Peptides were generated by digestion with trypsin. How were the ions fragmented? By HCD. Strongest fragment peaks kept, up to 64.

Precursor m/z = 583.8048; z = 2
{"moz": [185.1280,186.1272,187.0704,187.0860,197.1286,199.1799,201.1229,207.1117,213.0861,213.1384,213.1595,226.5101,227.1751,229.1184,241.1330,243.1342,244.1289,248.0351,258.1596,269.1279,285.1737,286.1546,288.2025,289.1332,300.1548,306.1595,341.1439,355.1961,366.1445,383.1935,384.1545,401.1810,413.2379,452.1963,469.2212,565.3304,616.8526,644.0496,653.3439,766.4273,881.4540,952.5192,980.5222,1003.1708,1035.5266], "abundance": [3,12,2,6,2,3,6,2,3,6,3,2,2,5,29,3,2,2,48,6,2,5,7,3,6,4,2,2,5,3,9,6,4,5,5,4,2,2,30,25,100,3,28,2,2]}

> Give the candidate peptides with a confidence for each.
WVDIALYMR (prob. 0.99)

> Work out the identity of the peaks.
306.1595 [y2] | 469.2212 [y3] | 653.3439 [y5] | 766.4273 [y6] | 881.4540 [y7] | 980.5222 [y8] | 286.1546 [b2] | 401.1810 [b3] | 289.1332 [y2-NH3] | 452.1963 [y3-NH3] | 258.1596 [a2] | 185.1280 [internal-IA] | 201.1229 [internal-DI-CO] | 229.1184 [internal-DI] | 300.1548 [internal-DIA] | 413.2379 [internal-DIAL]

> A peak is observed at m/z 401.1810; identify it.
What appears at m/z 401.1810 is b3, namely the first 3 residues (WVD), charge 1+.

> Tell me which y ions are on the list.
y2, y3, y5, y6, y7 and y8.